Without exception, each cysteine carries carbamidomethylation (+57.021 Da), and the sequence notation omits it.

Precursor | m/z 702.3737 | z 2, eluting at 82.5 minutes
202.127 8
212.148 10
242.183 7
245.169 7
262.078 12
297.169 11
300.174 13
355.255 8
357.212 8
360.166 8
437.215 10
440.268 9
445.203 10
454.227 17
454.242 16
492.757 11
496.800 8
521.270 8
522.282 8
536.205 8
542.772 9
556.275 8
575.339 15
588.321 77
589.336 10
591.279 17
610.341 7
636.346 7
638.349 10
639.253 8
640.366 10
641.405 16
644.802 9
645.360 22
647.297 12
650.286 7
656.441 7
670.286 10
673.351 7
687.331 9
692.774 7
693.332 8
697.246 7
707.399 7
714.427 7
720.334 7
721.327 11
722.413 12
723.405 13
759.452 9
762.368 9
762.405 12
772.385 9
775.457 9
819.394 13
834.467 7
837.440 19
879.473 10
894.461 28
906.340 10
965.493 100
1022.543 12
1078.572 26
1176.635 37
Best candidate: DLPIAGDLAYEVK (prob. 99%)
Elemental formula: C64H102N14O21; Mass error: -1.1 ppm; Explained intensity: 33%; Bond coverage: 6 of 12; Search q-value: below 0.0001; Protein: Translation initiation factor IF-2, mitochondrial (SPBC1271.15c, O59683); Residues: 415-427; Protein's organism: Schizosaccharomyces pombe; Neutral mass: 1402.733 Da
Explained peaks: y9 at 965.493, y11^2 at 588.321, y8 at 894.461, y10 at 1078.572, y7 at 837.440, y6 at 722.413, y3-18 at 357.212, y4-17 at 521.270, y12-17^2 at 636.346

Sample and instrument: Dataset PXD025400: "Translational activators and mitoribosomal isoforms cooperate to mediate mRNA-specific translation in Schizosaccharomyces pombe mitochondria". The sample under study is from Schizosaccharomyces pombe 927. Recorded for this sample: material: mitochondria; extract: anti-cMyc immunoprecipitate. Proteins were subjected to digestion with trypsin. What were the spectra measured on? timsTOF Pro.